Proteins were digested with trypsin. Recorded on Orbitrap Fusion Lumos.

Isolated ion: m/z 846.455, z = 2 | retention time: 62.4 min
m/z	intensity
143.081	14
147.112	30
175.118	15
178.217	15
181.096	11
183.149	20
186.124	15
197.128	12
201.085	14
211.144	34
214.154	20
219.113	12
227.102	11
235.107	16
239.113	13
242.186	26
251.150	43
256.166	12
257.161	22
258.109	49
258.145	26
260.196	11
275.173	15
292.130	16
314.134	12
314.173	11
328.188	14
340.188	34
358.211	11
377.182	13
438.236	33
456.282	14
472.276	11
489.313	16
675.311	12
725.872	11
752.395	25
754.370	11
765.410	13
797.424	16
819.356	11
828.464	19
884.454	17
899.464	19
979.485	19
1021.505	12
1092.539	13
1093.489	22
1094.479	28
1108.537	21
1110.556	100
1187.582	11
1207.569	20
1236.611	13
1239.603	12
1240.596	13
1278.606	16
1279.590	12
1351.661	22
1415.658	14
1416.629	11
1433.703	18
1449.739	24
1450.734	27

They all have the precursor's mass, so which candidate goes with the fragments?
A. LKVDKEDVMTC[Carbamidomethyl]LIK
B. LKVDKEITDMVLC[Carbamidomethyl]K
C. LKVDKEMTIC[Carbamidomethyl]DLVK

The answer is A, LKVDKEDVMTC[Carbamidomethyl]LIK. Matched fragment ions of the b and y series: 11 for A, 9 for B and 9 for C.

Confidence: 0.99
Peak assignments:
147.11 → y1+
242.19 → b2+
260.20 → y2+
456.28 → b4+
725.87 → y12++
765.41 → y6+
979.49 → y8+
1108.54 → y9+
1236.61 → y10+
1351.66 → y11+
1433.70 → y12-NH3+
1450.73 → y12+